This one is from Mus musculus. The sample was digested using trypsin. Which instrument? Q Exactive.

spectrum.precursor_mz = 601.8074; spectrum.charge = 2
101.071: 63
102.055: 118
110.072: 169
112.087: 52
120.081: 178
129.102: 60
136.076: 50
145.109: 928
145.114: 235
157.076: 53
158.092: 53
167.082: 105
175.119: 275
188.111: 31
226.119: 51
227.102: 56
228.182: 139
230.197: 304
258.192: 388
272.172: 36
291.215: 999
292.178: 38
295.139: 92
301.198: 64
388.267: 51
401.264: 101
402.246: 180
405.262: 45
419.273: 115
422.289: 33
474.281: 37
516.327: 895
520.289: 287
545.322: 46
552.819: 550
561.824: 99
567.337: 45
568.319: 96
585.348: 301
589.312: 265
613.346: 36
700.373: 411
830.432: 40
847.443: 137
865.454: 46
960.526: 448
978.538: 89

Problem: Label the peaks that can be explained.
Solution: 291.215 -> y1, 419.273 -> y2, 516.327 -> y3, 258.192 -> b1, 405.262 -> b2, 520.289 -> b3, 401.264 -> y2-H2O, 402.246 -> y2-NH3, 585.348 -> y4-H3PO4, 700.373 -> y5-H3PO4, 847.443 -> y6-H3PO4, 589.312 -> b4-H3PO4, 230.197 -> a1, 552.819 -> precursor-H3PO4(2+), 226.119 -> int(PQ), 101.071 -> imm. Q, 120.081 -> imm. F, 145.109 -> intact tag

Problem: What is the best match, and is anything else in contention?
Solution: [+144.1021]-LFDS[+79.9663]PQK[+144.1021] [0.99]

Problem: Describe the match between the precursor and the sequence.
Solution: m/z calculated: 601.8067. Resulting error: +1.2 ppm.